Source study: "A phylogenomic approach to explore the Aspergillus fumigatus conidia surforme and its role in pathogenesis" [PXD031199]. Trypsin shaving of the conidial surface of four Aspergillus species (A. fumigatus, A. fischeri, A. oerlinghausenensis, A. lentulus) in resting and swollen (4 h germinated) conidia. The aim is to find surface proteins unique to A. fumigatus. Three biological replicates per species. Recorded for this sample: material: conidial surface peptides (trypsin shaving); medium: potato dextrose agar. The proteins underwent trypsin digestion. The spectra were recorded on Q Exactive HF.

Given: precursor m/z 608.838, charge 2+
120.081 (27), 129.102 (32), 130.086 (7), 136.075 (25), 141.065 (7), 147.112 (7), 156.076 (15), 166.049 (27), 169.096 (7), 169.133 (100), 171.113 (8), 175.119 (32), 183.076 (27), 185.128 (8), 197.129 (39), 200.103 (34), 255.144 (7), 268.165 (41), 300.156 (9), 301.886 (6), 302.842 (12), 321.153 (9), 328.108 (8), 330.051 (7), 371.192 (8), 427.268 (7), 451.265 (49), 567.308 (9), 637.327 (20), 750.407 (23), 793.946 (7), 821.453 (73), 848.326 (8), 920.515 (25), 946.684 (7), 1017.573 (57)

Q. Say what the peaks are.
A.
| m/z | ion |
|---|---|
| 169.13 | internal-PV-CO |
| 821.45 | y7+ |
| 1017.57 | y9+ |
| 451.27 | y3+ |
| 268.17 | internal-PVA |
| 197.13 | internal-PV |
| 200.10 | b2+ |
| 175.12 | y1+ |
| 183.08 | b2-NH3+ |
| 920.52 | y8+ |
| 136.08 | Imm-Y |
| 750.41 | y6+ |
| 637.33 | y5+ |
| 300.16 | internal-LAD |
| 321.15 | y2-NH3+ |
| 371.19 | internal-ALAD |
| 171.11 | internal-VA |
| 185.13 | internal-AL |

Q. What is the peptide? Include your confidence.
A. AQPVALADIYR
Certainty: confident, 99%

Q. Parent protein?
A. SnoaL-like domain-containing protein (NFIA_106720, A1CX32, Neosartorya fischeri), residues 129 to 139.

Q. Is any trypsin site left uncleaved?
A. No site was missed.